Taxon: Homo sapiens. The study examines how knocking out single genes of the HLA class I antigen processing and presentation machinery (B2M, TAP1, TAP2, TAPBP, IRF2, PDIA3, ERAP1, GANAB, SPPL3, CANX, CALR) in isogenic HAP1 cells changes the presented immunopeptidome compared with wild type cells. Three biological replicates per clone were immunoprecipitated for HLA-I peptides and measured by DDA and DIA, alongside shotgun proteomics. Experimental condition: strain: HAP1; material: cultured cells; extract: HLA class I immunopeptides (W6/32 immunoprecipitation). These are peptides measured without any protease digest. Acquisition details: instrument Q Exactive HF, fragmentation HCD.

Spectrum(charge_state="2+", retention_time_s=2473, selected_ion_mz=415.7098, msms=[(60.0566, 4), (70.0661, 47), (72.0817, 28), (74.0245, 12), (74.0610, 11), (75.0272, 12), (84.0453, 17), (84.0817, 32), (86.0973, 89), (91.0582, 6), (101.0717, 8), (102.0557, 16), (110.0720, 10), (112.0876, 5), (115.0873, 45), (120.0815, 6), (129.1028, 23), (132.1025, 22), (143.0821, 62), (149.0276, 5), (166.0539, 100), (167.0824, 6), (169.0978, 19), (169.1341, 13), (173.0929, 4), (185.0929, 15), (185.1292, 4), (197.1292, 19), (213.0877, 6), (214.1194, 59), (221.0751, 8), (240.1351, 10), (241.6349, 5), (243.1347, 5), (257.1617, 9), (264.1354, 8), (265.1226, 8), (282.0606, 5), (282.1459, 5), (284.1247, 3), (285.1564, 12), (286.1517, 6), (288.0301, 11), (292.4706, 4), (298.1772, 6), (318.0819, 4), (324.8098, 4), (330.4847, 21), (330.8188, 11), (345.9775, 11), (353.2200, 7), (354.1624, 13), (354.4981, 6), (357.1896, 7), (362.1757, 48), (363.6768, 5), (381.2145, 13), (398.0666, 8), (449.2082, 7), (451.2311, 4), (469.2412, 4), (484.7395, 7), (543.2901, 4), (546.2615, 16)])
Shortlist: {"AAAAPSPVM(+15.99)": 0.99}
Modifications: oxidation on M9; Elemental formula: C35H59N9O12S; Matched intensity: 57%; Cleavages seen: 7 of 8; Species: Homo sapiens; Order not shown by the fragments: none
Peak assignments:
- 70.0661: imm P
- 72.0817: imm V
- 102.0557: y1-64
- 115.0873: a2
- 143.0821: b2
- 166.0539: y1
- 167.0824: PS-18 internal
- 169.0978: AP internal
- 169.1341: PV-28 internal
- 185.0929: PS internal
- 197.1292: PV internal
- 214.1194: b3
- 240.1351: AAP internal
- 257.1617: a4
- 264.1354: PSP-18 internal
- 265.1226: y2
- 282.1459: PSP internal
- 285.1564: b4
- 298.1772: y3-64
- 362.1757: y3
- 381.2145: PSPV internal
- 449.2082: y4
- 451.2311: b6-18
- 469.2412: b6
- 546.2615: y5